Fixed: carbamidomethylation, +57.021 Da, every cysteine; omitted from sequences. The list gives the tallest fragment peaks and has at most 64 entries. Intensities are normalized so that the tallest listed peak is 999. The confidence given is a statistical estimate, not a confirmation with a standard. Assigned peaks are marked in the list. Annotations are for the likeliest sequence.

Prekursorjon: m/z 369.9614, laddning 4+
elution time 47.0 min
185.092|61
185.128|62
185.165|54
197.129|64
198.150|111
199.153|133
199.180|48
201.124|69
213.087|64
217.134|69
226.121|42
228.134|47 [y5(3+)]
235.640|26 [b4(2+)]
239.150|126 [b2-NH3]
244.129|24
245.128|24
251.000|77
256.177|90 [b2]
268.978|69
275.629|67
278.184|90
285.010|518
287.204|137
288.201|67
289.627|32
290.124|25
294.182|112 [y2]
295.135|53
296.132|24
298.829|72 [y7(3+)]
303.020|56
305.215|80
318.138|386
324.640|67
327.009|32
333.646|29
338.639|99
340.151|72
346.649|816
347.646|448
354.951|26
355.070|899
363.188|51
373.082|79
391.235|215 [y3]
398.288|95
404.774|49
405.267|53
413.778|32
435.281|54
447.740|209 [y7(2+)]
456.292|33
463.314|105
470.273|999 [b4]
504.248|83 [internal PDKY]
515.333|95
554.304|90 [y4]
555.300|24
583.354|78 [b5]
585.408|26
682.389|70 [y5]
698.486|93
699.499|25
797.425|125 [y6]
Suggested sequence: VRVDLPDKYPFK
Confidence in the match: 0.99
Elemental formula: C70H109N17O18 | Calculated mass: 1475.8136 Da | Error: +1.9 ppm | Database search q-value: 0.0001 | Protein match: Ubiquitin-conjugating enzyme E2 H (UBE2H, P62256) | Species: Homo sapiens | Measured neutral mass: 1475.816 Da

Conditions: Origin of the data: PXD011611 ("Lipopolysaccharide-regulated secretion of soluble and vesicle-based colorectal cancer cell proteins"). Organism: Homo sapiens. Recorded for this sample: health: colorectal cancer. Cleaved with trypsin. Fragmentation by HCD; spectra measured on Q Exactive.